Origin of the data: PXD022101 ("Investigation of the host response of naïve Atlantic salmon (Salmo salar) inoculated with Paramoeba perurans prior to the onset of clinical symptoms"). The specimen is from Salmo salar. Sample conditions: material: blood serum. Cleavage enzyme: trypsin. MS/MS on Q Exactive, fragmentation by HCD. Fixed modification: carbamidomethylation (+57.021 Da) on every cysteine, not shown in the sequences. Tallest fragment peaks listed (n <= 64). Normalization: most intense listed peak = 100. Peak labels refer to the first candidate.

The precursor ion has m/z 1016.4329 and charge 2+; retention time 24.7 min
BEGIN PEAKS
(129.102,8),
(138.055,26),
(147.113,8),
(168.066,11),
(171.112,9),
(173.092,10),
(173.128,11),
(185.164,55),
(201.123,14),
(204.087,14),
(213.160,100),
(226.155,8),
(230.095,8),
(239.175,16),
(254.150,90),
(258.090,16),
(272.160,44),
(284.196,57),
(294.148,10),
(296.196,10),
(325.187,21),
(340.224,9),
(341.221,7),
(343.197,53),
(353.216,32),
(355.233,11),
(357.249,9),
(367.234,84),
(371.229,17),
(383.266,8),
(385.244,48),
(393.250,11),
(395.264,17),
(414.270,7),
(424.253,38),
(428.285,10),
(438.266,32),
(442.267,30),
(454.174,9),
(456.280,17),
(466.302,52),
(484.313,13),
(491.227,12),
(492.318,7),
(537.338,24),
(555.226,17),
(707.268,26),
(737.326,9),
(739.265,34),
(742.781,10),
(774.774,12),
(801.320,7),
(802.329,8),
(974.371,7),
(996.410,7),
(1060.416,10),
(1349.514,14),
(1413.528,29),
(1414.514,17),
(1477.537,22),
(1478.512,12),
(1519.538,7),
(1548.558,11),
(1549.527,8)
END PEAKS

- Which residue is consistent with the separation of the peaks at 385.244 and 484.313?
  The two peaks differ by 99.069; this matches valine (V), residue mass 99.068.

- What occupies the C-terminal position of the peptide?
  Residue: lysine (K).

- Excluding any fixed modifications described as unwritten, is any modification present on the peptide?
  Yes. Present: oxidation on M13 and oxidation on M17.

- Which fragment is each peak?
  147.113 -> y1, 294.148 -> y2, 454.174 -> y3, 555.226 -> y4, 1060.416 -> y9, 739.265 -> y12^2, 1548.558 -> y13, 213.160 -> b2, 284.196 -> b3, 385.244 -> b4, 484.313 -> b5, 129.102 -> y1-H2O, 491.227 -> y4-CH4SO, 996.410 -> y9-CH4SO, 1413.528 -> y12-CH4SO, 707.268 -> y12-CH4SO^2, 367.234 -> b4-H2O, 466.302 -> b5-H2O, 537.338 -> b6-H2O, 185.164 -> a2, 357.249 -> a4, 171.112 -> internal VA, 173.092 -> internal AT, 173.128 -> internal TV-CO, 201.123 -> internal TV, 230.095 -> internal PC-CO, 254.150 -> internal VAT-H2O, 258.090 -> internal PC, 272.160 -> internal VAT, 343.197 -> internal ATVA, 371.229 -> internal VATV

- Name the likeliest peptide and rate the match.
  IVATVAPCCSGDM[Oxidation]VTCM[Oxidation]K (prob. 0.99)

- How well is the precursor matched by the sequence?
  The calculated m/z comes out at 1016.4375, for an error of -4.5 ppm.